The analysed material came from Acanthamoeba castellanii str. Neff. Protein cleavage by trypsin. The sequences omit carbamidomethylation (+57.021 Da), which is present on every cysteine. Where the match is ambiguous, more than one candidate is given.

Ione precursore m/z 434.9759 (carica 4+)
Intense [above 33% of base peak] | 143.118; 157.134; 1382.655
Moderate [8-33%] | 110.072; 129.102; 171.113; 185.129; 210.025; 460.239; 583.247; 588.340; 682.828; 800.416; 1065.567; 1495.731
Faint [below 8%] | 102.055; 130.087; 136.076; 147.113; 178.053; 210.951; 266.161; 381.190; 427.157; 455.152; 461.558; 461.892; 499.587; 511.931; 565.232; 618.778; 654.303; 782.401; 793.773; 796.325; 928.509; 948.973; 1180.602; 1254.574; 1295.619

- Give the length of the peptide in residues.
  It has 16 residues.

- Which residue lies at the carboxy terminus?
  Lysine, K.

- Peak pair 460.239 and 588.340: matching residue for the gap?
  The residue mass of lysine (K) is 128.095, which matches the gap of 128.101.

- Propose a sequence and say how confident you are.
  {"AVALSDDHKPDKPSEK": "99%"}

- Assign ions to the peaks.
  102.055	E immonium
110.072	H immonium
129.102	y(1)-H2O
130.087	y(1)-NH3
143.118	a(2)
147.113	y(1)
157.134	AL-CO internal
171.113	b(2)
185.129	AL internal
266.161	HK internal
381.190	DHK internal
455.152	SDDH internal
460.239	y(4)
461.558	y(12)^3
461.892	y(12)^3 isotope
588.340	y(5)
654.303	b(7)-H2O
682.828	y(12)-H2O^2
782.401	y(7)-H2O
800.416	y(7)
928.509	y(8)
1065.567	y(9)
1180.602	y(10)
1295.619	y(11)
1382.655	y(12)
1495.731	y(13)

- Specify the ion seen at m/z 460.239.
  At m/z 460.239: y(4), corresponding to the last 4 residues (PSEK), charge 1+.

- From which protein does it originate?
  Protein phosphatase 2C domain containing protein (ACA1_116940, L8H6Y3), residues 163 to 178.

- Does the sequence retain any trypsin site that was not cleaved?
  No missed sites.